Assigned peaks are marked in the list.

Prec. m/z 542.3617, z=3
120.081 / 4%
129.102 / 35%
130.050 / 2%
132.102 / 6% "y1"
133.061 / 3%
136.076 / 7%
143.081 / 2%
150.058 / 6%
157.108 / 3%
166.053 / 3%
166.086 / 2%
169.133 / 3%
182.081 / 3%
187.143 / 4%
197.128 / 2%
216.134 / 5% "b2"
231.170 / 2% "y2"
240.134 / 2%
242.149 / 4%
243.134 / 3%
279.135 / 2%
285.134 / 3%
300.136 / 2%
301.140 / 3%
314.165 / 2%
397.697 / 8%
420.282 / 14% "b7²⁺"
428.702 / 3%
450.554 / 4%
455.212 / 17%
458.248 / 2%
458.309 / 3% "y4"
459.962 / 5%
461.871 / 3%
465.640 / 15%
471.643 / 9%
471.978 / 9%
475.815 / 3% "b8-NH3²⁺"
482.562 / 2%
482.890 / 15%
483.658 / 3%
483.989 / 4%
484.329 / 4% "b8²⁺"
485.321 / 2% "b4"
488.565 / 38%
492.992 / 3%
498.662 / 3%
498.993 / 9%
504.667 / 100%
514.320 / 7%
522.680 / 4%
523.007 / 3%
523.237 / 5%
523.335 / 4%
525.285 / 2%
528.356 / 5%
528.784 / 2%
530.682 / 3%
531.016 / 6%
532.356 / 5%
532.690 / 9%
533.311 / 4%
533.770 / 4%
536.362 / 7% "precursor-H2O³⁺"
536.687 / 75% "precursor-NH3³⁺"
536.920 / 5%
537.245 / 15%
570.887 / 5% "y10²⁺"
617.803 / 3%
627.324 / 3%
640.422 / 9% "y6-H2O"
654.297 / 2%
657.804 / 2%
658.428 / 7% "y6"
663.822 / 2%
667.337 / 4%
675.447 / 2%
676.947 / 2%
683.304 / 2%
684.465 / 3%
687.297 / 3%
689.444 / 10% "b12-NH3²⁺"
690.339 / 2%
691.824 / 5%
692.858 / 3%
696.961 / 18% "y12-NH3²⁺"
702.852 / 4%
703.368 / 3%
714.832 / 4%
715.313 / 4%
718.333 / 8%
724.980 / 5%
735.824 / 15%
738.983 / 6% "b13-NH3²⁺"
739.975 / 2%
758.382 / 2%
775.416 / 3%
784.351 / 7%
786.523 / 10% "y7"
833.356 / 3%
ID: SKIRVVRKSIARVL - confident, 99%
Formula: C72H137N25O17 | Calculated mass: 1624.0624 Da | Precursor error: +0.5 ppm | Matched intensity: 26% | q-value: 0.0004 | Taxon: Homo sapiens

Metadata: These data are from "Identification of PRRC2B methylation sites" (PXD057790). Organism(s): Homo sapiens. The sample: strain: HEK 293T; extract: chymotrypsin digest. Proteins were digested with chymotrypsin. The instrument in this experiment was Q Exactive; ions were fragmented by HCD.